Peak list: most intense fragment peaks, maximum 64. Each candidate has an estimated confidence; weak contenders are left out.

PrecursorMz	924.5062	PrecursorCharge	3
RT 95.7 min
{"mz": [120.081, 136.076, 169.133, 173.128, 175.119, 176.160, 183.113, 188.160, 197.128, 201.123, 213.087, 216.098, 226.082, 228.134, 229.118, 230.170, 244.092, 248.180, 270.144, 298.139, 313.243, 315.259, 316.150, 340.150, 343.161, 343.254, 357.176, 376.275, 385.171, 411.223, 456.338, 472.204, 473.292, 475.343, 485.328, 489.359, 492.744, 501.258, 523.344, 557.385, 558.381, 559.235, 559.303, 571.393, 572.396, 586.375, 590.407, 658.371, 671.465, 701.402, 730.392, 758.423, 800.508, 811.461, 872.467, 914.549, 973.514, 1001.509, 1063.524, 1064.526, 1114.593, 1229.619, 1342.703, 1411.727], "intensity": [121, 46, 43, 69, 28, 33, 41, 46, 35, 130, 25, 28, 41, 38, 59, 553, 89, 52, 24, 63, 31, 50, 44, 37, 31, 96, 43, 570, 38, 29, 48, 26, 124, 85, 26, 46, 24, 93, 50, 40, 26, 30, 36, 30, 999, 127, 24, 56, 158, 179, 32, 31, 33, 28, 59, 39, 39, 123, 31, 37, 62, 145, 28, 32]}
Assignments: internal VP-CO = 169.13 | internal LS-CO = 173.13 | internal LS-H2O = 183.11 | internal VP = 197.13 | internal LS = 201.12 | internal NE-CO = 216.10 | internal NE-H2O = 226.08 | internal LN = 228.13 | internal LD = 229.12 | tag ion = 230.17 | internal NE = 244.09 | internal DLS-H2O = 298.14 | internal DLS = 316.15 | internal DLN = 343.16 | internal NEL = 357.18 | y1 = 376.28 | internal NELD = 472.20 | b2 = 473.29 | y2 = 475.34 | b7-NH3^2+ = 492.74 | b7^2+ = 501.26 | a3 = 558.38 | y3 = 572.40 | b3 = 586.38 | y4 = 671.47 | b4 = 701.40 | b5 = 758.42 | y5 = 800.51 | b6 = 872.47 | y6 = 914.55 | a7 = 973.51 | b7 = 1001.51 | b8 = 1114.59 | b9 = 1229.62 | b10 = 1342.70 | b11-H2O = 1411.73
Proposed sequence: DK(tmt)LDGNELDLSLSDLNEVPVK(tmt), 99%
Modifications: a TMT 6/10/11-plex tag on K2 and a TMT 6/10/11-plex tag on K21; Formula: C115[13C]8H205N27[15N]2O42; Theoretical neutral mass: 2770.5006 Da; Intensity explained: 79%; Bonds covered: 15 of 20; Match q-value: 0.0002; Protein's organism: Mus musculus; Measured neutral mass: 2770.497 Da; Residues the ladder does not order: D1-K2, S11-L15

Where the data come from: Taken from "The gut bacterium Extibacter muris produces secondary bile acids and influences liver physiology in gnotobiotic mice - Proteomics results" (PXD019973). Species of origin: Mus musculus. Mice were colonized from birth with the minimal microbiota Oligo-MM with or without Extibacter muris and fed a low-fat or high-fat diet for eight weeks. Liver proteomes were measured by TMT-labelled untargeted proteomics to assess the effect of E. muris colonization. Sample conditions: material: liver. Cleavage enzyme: trypsin. The instrument used was Q Exactive HF.